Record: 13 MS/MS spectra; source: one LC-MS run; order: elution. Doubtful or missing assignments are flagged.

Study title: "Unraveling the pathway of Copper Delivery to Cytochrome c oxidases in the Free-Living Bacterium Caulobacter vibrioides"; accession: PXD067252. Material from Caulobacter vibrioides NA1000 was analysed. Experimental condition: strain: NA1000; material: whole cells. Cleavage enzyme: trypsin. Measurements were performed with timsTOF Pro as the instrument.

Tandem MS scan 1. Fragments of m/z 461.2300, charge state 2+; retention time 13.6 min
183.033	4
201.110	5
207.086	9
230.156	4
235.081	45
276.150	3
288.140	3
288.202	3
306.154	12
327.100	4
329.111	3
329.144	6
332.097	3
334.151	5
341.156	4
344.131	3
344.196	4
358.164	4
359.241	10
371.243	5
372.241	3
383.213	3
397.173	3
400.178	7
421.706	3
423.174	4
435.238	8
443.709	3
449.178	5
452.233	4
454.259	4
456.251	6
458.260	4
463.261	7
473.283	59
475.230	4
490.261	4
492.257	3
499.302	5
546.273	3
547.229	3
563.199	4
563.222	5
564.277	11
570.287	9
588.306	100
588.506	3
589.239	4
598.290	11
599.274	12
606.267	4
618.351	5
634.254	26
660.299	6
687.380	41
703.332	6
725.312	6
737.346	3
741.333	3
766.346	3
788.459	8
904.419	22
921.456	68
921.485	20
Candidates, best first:
  D(-18.01)HVDNAIR [highly likely]
Share of listed intensity explained: 62%
Backbone bonds with an ion: 5 of 7
Source protein: PKHD-type hydroxylase CC_0027 (CC_0027, Q9AC39)
Position in protein: 95-102
Protein's organism: Caulobacter vibrioides
Explained peaks: 288.202 = y2, 359.241 = y3, 473.283 = y4, 588.306 = y5, 687.380 = y6, 344.196 = y6 2+, 235.081 = b2, 334.151 = b3, 449.178 = b4, 563.222 = b5, 634.254 = b6, 456.251 = y4-NH3, 207.086 = a2, 306.154 = a3, 606.267 = a6, 452.233 = parent-H2O 2+, 921.456 = parent, 329.144 = int(VDN)

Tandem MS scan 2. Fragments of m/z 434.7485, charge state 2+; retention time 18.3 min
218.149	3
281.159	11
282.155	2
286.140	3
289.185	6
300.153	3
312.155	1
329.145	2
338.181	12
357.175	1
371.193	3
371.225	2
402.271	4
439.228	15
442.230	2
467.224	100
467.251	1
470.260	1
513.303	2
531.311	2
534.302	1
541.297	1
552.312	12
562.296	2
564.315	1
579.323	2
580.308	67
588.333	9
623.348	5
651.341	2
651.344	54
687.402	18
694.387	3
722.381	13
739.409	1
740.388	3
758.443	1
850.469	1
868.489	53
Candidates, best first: none found

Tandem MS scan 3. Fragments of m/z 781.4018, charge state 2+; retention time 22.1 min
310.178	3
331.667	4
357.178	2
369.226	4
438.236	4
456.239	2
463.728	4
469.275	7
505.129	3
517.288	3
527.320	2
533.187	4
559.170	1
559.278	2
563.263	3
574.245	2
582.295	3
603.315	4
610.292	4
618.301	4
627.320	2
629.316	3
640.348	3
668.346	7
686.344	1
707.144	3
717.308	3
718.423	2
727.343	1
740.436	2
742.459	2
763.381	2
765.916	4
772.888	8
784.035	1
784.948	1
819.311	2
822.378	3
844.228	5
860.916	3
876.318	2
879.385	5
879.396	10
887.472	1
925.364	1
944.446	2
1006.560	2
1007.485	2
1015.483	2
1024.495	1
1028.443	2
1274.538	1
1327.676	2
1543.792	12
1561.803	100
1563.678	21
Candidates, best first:
  QVEVVKGPDSAYGGR [highly likely]
Share of listed intensity explained: 49%
Backbone bonds with an ion: 6 of 14
Source protein: TonB-dependent receptor (CCNA_00028, A0A0H3C5S7)
Position in protein: 156-170
Protein's organism: Caulobacter vibrioides
Explained peaks: 610.292 = y6, 822.378 = y8, 879.396 = y9, 1007.485 = y10, 603.315 = y12 2+, 357.178 = b3, 456.239 = b4, 740.436 = b7, 438.236 = b4-H2O, 772.888 = parent-NH3 2+, 1561.803 = parent

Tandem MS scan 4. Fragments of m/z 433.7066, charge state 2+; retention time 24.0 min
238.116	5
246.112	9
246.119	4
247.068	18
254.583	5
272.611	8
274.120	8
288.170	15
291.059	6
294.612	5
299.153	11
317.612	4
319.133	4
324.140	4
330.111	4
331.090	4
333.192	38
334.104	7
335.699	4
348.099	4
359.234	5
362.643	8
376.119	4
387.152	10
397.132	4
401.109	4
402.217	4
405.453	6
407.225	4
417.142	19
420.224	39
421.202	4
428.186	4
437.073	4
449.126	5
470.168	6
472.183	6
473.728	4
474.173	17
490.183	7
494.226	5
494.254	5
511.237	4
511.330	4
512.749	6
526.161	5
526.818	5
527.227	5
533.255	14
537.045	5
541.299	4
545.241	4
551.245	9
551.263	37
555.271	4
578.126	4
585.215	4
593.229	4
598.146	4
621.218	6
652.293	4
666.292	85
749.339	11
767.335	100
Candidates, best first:
  VTDMSWK [almost certain]
Share of listed intensity explained: 50%
Backbone bonds with an ion: 5 of 6
Source protein: 30S ribosomal protein S1 (CCNA_03702, A0A0H3CCW5)
Position in protein: 230-236
Protein's organism: Caulobacter vibrioides
Explained peaks: 333.192 = y2, 420.224 = y3, 551.263 = y4, 666.292 = y5, 767.335 = y6, 402.217 = y3-H2O, 533.255 = y4-H2O, 274.120 = int(SW), 334.104 = int(DMS)

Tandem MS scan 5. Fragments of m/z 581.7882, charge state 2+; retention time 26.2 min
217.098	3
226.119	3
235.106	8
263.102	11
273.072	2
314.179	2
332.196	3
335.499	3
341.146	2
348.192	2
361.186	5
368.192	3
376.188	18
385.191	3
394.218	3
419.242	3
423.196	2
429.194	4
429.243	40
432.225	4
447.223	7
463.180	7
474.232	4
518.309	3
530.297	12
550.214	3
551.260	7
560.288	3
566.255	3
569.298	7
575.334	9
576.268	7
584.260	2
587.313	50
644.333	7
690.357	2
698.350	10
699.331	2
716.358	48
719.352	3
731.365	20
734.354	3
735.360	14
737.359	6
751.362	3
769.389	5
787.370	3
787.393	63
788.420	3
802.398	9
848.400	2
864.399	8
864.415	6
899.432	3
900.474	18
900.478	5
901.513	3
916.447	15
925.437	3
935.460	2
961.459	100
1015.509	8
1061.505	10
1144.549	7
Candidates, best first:
  FDIAEGTPQGK [almost certain]
Share of listed intensity explained: 49%
Backbone bonds with an ion: 8 of 10
Source protein: Malate dehydrogenase (mdh, B8GVT2)
Position in protein: 33-43
Protein's organism: Caulobacter vibrioides
Explained peaks: 332.196 = y3, 429.243 = y4, 530.297 = y5, 587.313 = y6, 716.358 = y7, 787.393 = y8, 900.478 = y9, 1015.509 = y10, 263.102 = b2, 376.188 = b3, 447.223 = b4, 576.268 = b5, 314.179 = y3-H2O, 569.298 = y6-H2O, 698.350 = y7-H2O, 699.331 = y7-NH3, 769.389 = y8-H2O, 385.191 = y8-H2O 2+, 235.106 = a2, 348.192 = a3, 226.119 = int(PQ)

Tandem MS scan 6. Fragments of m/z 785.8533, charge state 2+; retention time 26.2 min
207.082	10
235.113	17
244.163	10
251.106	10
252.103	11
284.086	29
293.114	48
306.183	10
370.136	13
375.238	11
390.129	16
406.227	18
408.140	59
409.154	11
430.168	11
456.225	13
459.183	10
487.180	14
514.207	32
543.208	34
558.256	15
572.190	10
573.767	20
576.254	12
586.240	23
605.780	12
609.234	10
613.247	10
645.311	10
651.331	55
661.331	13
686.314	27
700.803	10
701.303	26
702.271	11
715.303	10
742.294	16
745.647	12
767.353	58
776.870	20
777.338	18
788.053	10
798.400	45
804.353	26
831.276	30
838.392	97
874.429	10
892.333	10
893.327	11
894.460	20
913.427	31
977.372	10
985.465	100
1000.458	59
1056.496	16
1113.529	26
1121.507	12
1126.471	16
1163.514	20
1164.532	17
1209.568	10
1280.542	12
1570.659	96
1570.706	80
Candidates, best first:
  VADN(+0.98)GGAFAGTYSDPK [highly likely]
Share of listed intensity explained: 31%
Backbone bonds with an ion: 7 of 15
Source protein: Xaa-pro dipeptidyl-peptidase (CCNA_02237, A0A0H3CBJ5)
Position in protein: 431-446
Protein's organism: Caulobacter vibrioides
Explained peaks: 244.163 = y2, 767.353 = y7, 838.392 = y8, 985.465 = y9, 1056.496 = y10, 1113.529 = y11, 700.803 = y14 2+, 586.240 = b7, 804.353 = b9, 715.303 = b8-H2O, 777.338 = parent-NH3 2+, 1570.706 = parent

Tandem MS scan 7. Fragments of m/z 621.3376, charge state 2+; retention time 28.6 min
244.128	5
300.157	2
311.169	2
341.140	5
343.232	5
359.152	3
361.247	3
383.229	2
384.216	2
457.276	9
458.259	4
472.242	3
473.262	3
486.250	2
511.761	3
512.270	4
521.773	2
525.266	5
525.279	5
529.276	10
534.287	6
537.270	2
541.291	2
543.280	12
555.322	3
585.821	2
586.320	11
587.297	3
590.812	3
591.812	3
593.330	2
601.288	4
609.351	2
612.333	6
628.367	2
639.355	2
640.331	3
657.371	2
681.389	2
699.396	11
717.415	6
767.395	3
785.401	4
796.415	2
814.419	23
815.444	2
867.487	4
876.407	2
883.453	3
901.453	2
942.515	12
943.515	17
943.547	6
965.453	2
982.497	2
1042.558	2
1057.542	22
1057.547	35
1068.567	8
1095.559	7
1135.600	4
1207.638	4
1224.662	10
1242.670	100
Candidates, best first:
  ALDKDLENT(-18.01)LK [highly likely]
Share of listed intensity explained: 39%
Backbone bonds with an ion: 10 of 10
Source protein: ATP synthase subunit alpha (atpA, B8H5I2)
Position in protein: 489-499
Protein's organism: Caulobacter vibrioides
Explained peaks: 343.232 = y3, 457.276 = y4, 586.320 = y5, 699.396 = y6, 814.419 = y7, 942.515 = y8, 1057.547 = y9, 529.276 = y9 2+, 585.821 = y10 2+, 300.157 = b3, 543.280 = b5, 785.401 = b7, 982.497 = b9, 1095.559 = b10, 681.389 = y6-H2O, 796.415 = y7-H2O, 525.266 = b5-H2O, 767.395 = b7-H2O, 965.453 = b9-NH3, 612.333 = parent-H2O 2+, 311.169 = int(NT(-18.01)L), 359.152 = int(DKD), 472.242 = int(LDKD), 486.250 = int(KDLE)

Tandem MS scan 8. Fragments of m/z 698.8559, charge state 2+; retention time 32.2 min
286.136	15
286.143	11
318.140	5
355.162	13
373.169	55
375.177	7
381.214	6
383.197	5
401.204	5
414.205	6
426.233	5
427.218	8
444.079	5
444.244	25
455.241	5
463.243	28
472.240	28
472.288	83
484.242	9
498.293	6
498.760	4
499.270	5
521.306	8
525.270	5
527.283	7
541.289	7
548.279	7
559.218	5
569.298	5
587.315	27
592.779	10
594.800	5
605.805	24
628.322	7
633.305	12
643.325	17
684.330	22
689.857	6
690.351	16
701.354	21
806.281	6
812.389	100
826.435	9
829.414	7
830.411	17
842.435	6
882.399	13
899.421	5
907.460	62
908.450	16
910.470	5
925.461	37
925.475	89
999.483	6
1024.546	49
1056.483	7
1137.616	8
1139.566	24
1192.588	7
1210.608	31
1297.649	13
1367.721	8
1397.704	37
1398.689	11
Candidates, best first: no confident match

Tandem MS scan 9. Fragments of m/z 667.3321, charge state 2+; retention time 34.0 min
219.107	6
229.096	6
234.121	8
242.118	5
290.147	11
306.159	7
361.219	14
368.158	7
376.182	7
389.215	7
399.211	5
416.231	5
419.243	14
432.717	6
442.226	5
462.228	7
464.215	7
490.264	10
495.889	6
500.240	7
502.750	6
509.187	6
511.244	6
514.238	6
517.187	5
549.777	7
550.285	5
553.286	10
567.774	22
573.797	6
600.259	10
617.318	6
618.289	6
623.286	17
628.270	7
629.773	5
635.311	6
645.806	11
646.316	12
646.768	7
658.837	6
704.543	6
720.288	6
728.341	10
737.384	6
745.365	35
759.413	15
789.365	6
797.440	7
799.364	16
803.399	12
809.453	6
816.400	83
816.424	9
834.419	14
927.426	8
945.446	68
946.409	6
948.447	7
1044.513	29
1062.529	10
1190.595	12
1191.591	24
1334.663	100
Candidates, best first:
  AAFVEAQS(-18.01)ELMR [about even]
  AAFVEAQSE(-18.01)LMR [less likely]
The site of the modification is ambiguous.
Source protein: Small ribosomal subunit protein bS20 (rpsT, B8GWW4)
Position in protein: 49-60
Protein's organism: Caulobacter vibrioides
Explained peaks for the leading candidate: 306.159 = y2, 419.243 = y3, 745.365 = y6, 816.400 = y7, 945.446 = y8, 1044.513 = y9, 1191.591 = y10, 290.147 = b3, 389.215 = b4, 728.341 = y6-NH3, 927.426 = y8-H2O, 464.215 = y8-H2O 2+

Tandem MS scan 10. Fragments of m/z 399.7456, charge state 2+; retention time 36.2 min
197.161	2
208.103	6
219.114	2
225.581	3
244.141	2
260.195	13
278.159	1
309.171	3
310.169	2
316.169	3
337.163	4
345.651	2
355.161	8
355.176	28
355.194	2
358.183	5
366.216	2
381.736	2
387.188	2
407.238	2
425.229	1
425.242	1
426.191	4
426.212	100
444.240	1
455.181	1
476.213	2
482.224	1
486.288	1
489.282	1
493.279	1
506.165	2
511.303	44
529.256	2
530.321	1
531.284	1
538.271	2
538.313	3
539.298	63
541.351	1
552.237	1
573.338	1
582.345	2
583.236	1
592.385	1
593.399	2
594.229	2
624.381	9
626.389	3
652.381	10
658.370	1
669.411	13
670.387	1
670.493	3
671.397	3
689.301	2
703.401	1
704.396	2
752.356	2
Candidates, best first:
  RSE(-18.01)AILK [more likely than not]
  RS(-18.01)EAILK [less likely]
The site of the modification is ambiguous.
Source protein: Beta-lactamase family protein (CCNA_00912, A0A0H3C844)
Position in protein: 341-347
Protein's organism: Caulobacter vibrioides
Explained peaks for the leading candidate: 260.195 = y2, 244.141 = b2, 355.176 = b3, 426.212 = b4, 539.298 = b5, 652.381 = b6, 624.381 = y6-H2O, 337.163 = b3-H2O, 511.303 = a5

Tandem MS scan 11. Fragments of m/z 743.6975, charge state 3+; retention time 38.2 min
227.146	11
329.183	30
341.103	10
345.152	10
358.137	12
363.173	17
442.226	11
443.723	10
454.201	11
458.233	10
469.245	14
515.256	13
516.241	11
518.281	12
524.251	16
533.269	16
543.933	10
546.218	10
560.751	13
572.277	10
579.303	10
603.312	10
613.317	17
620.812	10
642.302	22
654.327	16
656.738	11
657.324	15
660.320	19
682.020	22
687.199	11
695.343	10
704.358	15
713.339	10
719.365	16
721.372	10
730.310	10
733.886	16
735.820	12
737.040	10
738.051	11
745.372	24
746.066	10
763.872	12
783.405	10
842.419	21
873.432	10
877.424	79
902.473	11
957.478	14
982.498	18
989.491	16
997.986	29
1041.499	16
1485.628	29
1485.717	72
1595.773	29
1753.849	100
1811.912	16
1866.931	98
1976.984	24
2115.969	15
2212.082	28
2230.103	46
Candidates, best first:
  FSQLGTASHELFHAWNVER [more likely than not]
Explained peaks: 719.365 = y11 2+, 1595.773 = y13, 1753.849 = y15, 877.424 = y15 2+, 1866.931 = y16, 997.986 = y17 2+, 1041.499 = y18 2+, 363.173 = b3, 533.269 = b5, 763.872 = b14 2+, 642.302 = y10-NH3 2+, 1976.984 = y17-H2O, 989.491 = y17-NH3 2+, 345.152 = b3-H2O, 458.233 = b4-H2O, 515.256 = b5-H2O, 516.241 = b5-NH3, 329.183 = int(SQL)

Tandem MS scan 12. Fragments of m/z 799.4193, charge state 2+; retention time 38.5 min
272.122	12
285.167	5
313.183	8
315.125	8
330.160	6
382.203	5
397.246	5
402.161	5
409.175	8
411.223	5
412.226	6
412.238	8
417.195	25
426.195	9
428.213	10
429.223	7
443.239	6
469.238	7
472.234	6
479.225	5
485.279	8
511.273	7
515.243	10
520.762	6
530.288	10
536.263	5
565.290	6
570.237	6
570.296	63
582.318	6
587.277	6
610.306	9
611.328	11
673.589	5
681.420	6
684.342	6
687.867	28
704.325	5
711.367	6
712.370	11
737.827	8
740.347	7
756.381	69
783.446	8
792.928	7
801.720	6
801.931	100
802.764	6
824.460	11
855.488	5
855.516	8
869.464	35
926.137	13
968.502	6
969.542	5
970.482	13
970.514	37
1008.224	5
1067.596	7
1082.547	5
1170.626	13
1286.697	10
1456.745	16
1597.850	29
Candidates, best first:
  LAGADSITIWGTGT(-18.01)PR [more likely than not]
  LAGADSITIWGT(-18.01)GTPR [less likely]
The site of the modification is ambiguous.
Source protein: GDP-L-fucose synthase (fcl, A0A0H3C5H3)
Position in protein: 208-223
Protein's organism: Caulobacter vibrioides
Explained peaks for the leading candidate: 412.226 = y4, 570.296 = y6, 756.381 = y7, 869.464 = y8, 970.514 = y9, 1170.626 = y11, 313.183 = b4, 428.213 = b5, 515.243 = b6, 711.367 = b8-H2O, 824.460 = b9-H2O, 417.195 = int(DSIT)

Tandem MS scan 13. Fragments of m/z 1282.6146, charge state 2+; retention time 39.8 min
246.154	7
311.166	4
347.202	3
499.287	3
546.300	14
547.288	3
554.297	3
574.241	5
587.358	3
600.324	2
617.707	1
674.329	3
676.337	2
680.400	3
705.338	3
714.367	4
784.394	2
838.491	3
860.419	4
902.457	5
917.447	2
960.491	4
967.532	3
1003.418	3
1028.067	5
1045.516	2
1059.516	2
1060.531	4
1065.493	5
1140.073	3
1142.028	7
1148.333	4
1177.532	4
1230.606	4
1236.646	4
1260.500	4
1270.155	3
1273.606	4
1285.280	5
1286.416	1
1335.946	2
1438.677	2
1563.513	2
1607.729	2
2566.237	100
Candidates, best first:
  VIAN(+0.98)GAWGFAATNNMSPESVAQTAR [more likely than not]
Explained peaks: 246.154 = y2, 347.202 = y3, 546.300 = y5, 1045.516 = y10, 917.447 = b9, 1059.516 = b11, 1273.606 = parent-H2O 2+